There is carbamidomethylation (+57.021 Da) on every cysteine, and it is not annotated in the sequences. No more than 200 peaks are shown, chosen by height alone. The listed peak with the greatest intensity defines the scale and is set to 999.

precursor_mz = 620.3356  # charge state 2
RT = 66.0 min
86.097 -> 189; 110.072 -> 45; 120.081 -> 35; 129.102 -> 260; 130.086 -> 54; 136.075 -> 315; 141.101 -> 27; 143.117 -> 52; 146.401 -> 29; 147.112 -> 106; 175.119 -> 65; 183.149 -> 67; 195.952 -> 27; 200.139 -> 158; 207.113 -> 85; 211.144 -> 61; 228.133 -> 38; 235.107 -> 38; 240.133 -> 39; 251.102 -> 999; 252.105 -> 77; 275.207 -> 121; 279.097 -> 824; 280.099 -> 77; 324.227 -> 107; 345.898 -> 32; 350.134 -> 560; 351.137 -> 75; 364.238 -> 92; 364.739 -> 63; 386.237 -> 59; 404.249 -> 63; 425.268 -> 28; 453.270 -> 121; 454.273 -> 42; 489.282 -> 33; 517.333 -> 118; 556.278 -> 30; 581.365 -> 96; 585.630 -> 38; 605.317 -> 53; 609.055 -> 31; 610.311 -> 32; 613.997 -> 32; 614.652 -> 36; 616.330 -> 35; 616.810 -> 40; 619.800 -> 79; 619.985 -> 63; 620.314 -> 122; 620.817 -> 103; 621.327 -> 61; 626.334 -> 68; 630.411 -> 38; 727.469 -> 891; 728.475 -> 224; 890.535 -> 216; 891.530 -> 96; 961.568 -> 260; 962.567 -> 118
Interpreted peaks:
86.10: immonium L/I
129.10: y1-H2O
130.09: y1-NH3
136.08: immonium Y
147.11: y1
183.15: int(PI-CO)
207.11: int(YA-CO)
211.14: int(PI)
235.11: int(YA)
251.10: a2
252.11: a2 isotope
275.21: y2
279.10: b2
280.10: b2 isotope
324.23: int(PIL)
350.13: b3
351.14: b3 isotope
364.24: y6²⁺
364.74: y6²⁺ isotope
386.24: y3-H2O
404.25: y3
453.27: int(PILE)
454.27: int(PILE) isotope
517.33: y4
581.37: int(PILEK)
630.41: y5
727.47: y6
728.48: y6 isotope
890.54: y7
961.57: y8
962.57: y8 isotope
Peptide candidates:
#1 DYAYPILEKK	0.99
Formula: C59H90N12O17 | Precursor error: +1.6 ppm | Explained intensity: 81% | Bond coverage: 8 of 9 | Organism: Bacillus atrophaeus | Observed mass: 1238.657 Da | Order taken from the database: D1-Y2

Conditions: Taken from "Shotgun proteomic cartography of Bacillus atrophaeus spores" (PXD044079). Material from Bacillus atrophaeus ATCC 9372 was analysed. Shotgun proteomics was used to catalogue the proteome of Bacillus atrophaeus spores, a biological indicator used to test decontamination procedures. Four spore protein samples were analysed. Recorded for this sample: strain: ATCC 9372; material: spores; extract: SDS-PAGE single band, trypsin digest. The digesting enzyme was trypsin. The mass spectrometer used for acquisition was Q Exactive HF.